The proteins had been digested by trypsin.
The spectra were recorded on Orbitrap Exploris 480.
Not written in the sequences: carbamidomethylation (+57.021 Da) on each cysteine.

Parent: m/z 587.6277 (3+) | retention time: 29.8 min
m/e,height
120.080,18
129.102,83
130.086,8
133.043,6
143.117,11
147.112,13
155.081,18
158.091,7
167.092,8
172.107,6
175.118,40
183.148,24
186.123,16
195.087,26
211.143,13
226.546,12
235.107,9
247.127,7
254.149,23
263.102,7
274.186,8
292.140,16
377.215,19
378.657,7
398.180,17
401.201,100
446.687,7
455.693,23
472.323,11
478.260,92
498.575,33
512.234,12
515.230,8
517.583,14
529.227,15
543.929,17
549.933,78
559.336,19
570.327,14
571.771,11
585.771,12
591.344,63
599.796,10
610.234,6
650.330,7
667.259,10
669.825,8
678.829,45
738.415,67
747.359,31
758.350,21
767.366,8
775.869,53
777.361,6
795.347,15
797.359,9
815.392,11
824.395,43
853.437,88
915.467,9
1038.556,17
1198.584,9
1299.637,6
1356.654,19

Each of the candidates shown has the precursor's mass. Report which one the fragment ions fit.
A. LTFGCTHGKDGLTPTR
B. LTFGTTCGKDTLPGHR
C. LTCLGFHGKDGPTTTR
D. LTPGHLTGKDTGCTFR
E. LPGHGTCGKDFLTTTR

Answer: E

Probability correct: 0.99
Annotated peaks: 175.118 (y1), 377.215 (y3), 478.260 (y4), 591.344 (y5), 738.415 (y6), 853.437 (y7), 1038.556 (y9), 1198.584 (y10), 599.796 (y10 2+), 1299.637 (y11), 1356.654 (y12), 678.829 (y12 2+), 747.359 (y13 2+), 498.575 (y13 3+), 775.869 (y14 2+), 517.583 (y14 3+), 824.395 (y15 2+), 549.933 (y15 3+), 211.143 (b2), 512.234 (b10 2+), 585.771 (b11 2+), 158.091 (y1-NH3), 669.825 (y12-H2O 2+), 815.392 (y15-H2O 2+), 183.148 (a2), 155.081 (int PG), 167.092 (int GH-CO), 186.123 (int GK), 195.087 (int GH), 235.107 (int DF-CO), 263.102 (int DF), 292.140 (int PGH), 610.234 (int PGHGTC), 120.080 (F immonium), 133.043 (C(cam) immonium)